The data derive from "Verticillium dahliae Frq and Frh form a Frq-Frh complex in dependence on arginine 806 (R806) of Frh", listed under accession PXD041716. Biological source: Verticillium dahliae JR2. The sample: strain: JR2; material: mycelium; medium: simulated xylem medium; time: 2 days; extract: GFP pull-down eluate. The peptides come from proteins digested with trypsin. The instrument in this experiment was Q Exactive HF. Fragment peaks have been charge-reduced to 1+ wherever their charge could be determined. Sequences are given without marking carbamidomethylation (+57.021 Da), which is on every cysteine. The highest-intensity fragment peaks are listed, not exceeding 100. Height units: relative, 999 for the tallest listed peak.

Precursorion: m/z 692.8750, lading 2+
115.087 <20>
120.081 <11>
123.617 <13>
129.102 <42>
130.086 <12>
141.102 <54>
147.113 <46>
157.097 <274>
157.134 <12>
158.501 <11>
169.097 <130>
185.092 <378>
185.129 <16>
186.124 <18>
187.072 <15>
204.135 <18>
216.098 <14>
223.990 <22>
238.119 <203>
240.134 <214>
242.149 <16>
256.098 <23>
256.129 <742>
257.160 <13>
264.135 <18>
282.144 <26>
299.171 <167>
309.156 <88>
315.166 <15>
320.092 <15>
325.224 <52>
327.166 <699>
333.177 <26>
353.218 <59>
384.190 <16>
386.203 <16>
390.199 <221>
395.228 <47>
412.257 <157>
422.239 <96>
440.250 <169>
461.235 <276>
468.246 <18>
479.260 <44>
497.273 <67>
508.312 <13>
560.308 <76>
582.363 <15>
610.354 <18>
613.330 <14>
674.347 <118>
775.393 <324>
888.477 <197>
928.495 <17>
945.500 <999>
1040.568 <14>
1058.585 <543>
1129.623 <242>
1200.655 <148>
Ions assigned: [(147.11, "y1 +K"), (333.18, "y3 +GE"), (390.20, "y4 +G"), (461.24, "y5 +A"), (560.31, "y6 +V"), (674.35, "y7 +N"), (775.39, "y8 +T"), (888.48, "y9 +L"), (945.50, "y10 +G"), (1058.59, "y11 +L"), (1129.62, "y12 +A"), (1200.66, "y13 +A"), (185.09, "b2 +SP"), (256.13, "b3 +A"), (327.17, "b4 +A"), (440.25, "b5 +L"), (497.27, "b6 +G"), (610.35, "b7 +L"), (129.10, "y1-H2O"), (130.09, "y1-NH3"), (315.17, "y3-H2O"), (1040.57, "y11-H2O"), (238.12, "b3-H2O"), (309.16, "b4-H2O"), (422.24, "b5-H2O"), (479.26, "b6-H2O"), (157.10, "a2"), (299.17, "a4"), (412.26, "a5"), (582.36, "a7"), (141.10, "int PA-CO"), (157.13, "int AL-CO"), (169.10, "int PA"), (185.13, "int AL"), (187.07, "int GE"), (216.10, "int TN"), (240.13, "int PAA"), (242.15, "int ALG"), (353.22, "int PAAL"), (386.20, "int GLTN")]
Rank 1: SPAALGLTNVAGGEK
Chance of being right: 98%
Other contenders: none
PTMs: none; Error: -0.2 ppm; Share of listed intensity explained: 95%; Bonds covered: 12 of 14; Observed mass: 1383.735 Da; Order taken from the database: S1-P2, G13-E14